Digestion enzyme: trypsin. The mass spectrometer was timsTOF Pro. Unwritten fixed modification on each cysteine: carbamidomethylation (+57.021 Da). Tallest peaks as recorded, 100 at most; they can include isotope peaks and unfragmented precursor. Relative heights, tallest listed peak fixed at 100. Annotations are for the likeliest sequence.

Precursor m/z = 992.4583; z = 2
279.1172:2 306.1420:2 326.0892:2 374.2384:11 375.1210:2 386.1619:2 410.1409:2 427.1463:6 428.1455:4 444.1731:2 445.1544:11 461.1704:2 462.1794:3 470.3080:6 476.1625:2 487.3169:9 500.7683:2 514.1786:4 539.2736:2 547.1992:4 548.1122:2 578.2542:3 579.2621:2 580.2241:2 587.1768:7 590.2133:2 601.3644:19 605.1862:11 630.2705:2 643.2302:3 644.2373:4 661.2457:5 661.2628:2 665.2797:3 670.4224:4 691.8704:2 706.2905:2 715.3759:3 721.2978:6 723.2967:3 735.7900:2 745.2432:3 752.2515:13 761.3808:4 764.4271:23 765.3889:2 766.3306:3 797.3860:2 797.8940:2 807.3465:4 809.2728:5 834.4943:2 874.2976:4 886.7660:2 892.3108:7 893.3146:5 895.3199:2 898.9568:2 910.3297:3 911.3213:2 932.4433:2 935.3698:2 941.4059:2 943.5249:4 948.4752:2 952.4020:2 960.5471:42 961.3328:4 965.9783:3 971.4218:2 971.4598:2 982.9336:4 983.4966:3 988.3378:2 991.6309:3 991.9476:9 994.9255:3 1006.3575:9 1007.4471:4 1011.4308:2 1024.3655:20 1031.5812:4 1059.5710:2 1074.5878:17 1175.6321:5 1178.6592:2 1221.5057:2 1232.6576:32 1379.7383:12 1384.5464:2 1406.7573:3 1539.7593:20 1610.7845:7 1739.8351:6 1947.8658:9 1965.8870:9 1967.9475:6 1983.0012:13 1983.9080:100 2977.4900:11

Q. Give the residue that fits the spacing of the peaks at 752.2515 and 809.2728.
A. The gap is 57.0213, which matches glycine (G), residue mass 57.0215.

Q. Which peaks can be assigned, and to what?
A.
374.2384 y3
487.3169 y4
601.3644 y5
764.4271 y6
960.5471 y8
1074.5878 y9
1175.6321 y10
1232.6576 y11
1379.7383 y12
1539.7593 y13
1610.7845 y14
1739.8351 y15
445.1544 b4
605.1862 b5
752.2515 b6
809.2728 b7
910.3297 b8
1024.3655 b9
943.5249 y8-NH3
761.3808 y13-H2O 2+
797.3860 y14-NH3 2+
427.1463 b4-H2O
587.1768 b5-H2O
892.3108 b8-H2O
1006.3575 b9-H2O
1983.9080 precursor
306.1420 int. FGT
715.3759 int. PVYNIQ
797.8940 y14-NH3 2+ M+1
893.3146 b8-H2O M+1

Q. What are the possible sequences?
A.
1. EDEACFGTNPVYNIQVK | 99%
Probable co-eluting peptide: STQNFSTADPTYSIPVVR, charge 2, m/z 992.00; its peaks: y4 470.3080, b5 578.2542, y6 670.4224, b7 766.3306, b9 952.4020, y9 1031.5812